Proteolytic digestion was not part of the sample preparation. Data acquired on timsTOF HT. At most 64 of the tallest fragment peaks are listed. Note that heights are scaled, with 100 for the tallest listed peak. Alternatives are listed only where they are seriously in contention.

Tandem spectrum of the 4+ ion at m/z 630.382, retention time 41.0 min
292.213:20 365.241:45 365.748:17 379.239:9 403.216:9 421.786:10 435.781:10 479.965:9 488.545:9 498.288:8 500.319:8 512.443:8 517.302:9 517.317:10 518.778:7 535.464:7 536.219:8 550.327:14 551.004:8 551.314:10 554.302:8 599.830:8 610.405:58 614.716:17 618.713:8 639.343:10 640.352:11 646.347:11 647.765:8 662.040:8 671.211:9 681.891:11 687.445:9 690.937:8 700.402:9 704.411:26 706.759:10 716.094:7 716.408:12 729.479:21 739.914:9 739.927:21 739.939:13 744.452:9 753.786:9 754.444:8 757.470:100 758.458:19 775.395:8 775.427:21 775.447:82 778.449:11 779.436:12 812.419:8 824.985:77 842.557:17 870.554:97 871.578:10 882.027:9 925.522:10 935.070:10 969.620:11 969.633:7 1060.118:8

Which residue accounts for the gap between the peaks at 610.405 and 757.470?
A residue mass of 147.068, that of phenylalanine (F), matches the observed gap of 147.065.

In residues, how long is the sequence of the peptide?
It contains 24 residues.

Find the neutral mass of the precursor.
Mass (neutral) 2517.499 Da, computed as (m/z − 1.00728) × 4.

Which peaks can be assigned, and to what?
778.45  y8
925.52  y9
640.35  y12 2+
704.41  y13 2+
739.93  y14 2+
775.45  y15 2+
517.30  y15 3+
824.99  y16 2+
550.33  y16 3+
610.41  b6
757.47  b7
379.24  b7 2+
870.55  b8
435.78  b8 2+
969.62  b9
935.07  b18 2+
716.09  b21 3+
753.79  b22 3+
729.48  a7

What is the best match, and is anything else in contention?
ALLRGVFIVAAKRTPFGAYGGLLK, high

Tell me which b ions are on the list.
b6, b7, b8, b9, b18, b21 and b22.

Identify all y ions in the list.
y8, y9, y12, y13, y14, y15 and y16.

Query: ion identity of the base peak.
It is b7 at m/z 757.470: the first 7 residues (ALLRGVF), charge 1+.